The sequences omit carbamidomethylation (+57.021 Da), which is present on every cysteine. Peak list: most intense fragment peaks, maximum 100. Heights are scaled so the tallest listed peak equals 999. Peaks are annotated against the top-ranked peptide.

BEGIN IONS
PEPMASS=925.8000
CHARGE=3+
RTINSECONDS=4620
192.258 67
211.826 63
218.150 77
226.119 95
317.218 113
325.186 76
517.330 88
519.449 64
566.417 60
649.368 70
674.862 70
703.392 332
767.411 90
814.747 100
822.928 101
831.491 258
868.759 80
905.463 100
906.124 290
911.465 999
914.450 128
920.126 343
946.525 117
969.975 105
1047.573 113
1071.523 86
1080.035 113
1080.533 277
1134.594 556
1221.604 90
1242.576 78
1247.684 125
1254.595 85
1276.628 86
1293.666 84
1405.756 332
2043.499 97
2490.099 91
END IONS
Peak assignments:
y3 +GIK 317.218
y5 +SL 517.330
y7 +GE 703.392
y8 +K 831.491
y9 +D 946.525
y10 +T 1047.573
y11 +S 1134.594
y12 +L 1247.684
y13²⁺ +T 674.862
y14 +G 1405.756
y16²⁺ +GA 767.411
y20²⁺ 969.975
y22²⁺ +GY 1080.035
b11 1242.576
y17-NH3²⁺ 822.928
y22-NH3²⁺ 1071.523
y26-H2O²⁺ 1293.666
b24-NH3²⁺ 1221.604
parent-NH3³⁺ 920.126
y22²⁺ iso1 1080.533
Best candidate: (carb)-KYGPKGYGYGQGAGTLSTDKGESLGIK
Match confidence: 0.99
Next best: n/a
Elemental formula: C122H191N33O41
Theoretical neutral mass: 2774.3875 Da
Precursor error: -3.4 ppm
From protein: Cysteine and glycine-rich protein 1 (CSRP1, P21291)
Neutral mass: 2774.378 Da
Stretches of unproven order: K1-K5, G6-Y7, G8-Q11, G12-A13, G21-E22, S23-L24, G25-K27

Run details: The sample comes from Homo sapiens. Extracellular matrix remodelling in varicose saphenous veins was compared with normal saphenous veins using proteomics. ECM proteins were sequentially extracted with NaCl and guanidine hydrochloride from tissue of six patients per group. Protease: trypsin. Ion dissociation was performed by HCD.